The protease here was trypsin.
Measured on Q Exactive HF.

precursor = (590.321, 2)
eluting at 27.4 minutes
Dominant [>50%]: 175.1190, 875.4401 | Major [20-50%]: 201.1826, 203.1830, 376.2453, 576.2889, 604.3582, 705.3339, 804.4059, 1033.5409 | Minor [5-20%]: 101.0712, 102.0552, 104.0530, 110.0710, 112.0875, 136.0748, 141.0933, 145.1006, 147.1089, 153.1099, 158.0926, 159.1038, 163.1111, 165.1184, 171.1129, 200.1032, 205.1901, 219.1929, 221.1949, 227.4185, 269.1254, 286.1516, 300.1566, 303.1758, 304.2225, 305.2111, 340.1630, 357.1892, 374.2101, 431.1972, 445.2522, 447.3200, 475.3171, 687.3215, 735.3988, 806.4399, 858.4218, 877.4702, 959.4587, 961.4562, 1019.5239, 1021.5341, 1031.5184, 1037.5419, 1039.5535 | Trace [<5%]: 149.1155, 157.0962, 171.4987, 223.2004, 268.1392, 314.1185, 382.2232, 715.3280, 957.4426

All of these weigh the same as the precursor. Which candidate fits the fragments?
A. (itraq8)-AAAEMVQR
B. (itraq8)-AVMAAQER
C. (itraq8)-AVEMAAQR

C, namely (itraq8)-AVEMAAQR. b and y ion matches: 5 for A, 5 for B and 13 for C.

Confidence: 0.99
Ions assigned:
mz,ion
101.0712,Imm-Q
102.0552,Imm-E
104.0530,Imm-M
112.0875,Imm-R-NH3
158.0926,y1-NH3
175.1190,y1
286.1516,y2-NH3
303.1758,y2
305.2111,intact tag
357.1892,y3-NH3
374.2101,y3
376.2453,b1
431.1972,internal VEMA
445.2522,y4
447.3200,a2
475.3171,b2
576.2889,y5
604.3582,b3
687.3215,y6-H2O
705.3339,y6
735.3988,b4
804.4059,y7
806.4399,b5
877.4702,b6